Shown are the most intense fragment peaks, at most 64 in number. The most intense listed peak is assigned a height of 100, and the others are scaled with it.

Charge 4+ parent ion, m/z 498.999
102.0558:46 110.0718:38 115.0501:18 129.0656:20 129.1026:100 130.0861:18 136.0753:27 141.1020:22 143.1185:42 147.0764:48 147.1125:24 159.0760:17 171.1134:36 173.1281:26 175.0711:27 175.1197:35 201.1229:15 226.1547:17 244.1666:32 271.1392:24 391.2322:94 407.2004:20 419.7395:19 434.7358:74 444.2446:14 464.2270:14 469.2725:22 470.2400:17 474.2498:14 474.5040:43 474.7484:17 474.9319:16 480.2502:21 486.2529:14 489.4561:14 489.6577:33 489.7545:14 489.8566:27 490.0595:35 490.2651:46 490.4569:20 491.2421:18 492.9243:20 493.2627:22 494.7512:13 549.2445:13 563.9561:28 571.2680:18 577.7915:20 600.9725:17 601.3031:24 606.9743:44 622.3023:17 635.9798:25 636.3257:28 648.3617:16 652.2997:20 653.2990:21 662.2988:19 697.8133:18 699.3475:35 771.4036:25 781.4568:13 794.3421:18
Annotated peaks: {"147.1125": "y1", "244.1666": "y2", "469.2725": "y4", "781.4568": "y7", "391.2322": "y7^2", "577.7915": "y12^2", "563.9561": "y16^3", "606.9743": "y17^3", "635.9798": "y18^3", "175.0711": "b2", "549.2445": "b11^2", "129.1026": "y1-H2O", "130.0861": "y1-NH3", "226.1547": "y2-H2O", "147.0764": "a2", "102.0558": "imm. E", "110.0718": "imm. H"}
Leading candidate: SSEGHVK[GG]SGGGDPSKPQPK [very strong, 99%]
Elemental formula: C82H133N27O31
Theoretical neutral mass: 1991.9661 Da
Backbone bonds with an ion: 9 of 18
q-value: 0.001

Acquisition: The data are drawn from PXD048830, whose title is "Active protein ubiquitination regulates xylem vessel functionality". The sample was obtained from Arabidopsis thaliana. Recorded for this sample: material: seedling; treatment: dexamethasone (DEX); dose: 10 uM; time: 6 h; medium: Murashige and Skoog medium; extract: ubiquitin remnant (K-ε-GG) peptide immunoprecipitation. The proteins underwent trypsin digestion. Instrument and fragmentation method: Q Exactive Plus, HCD.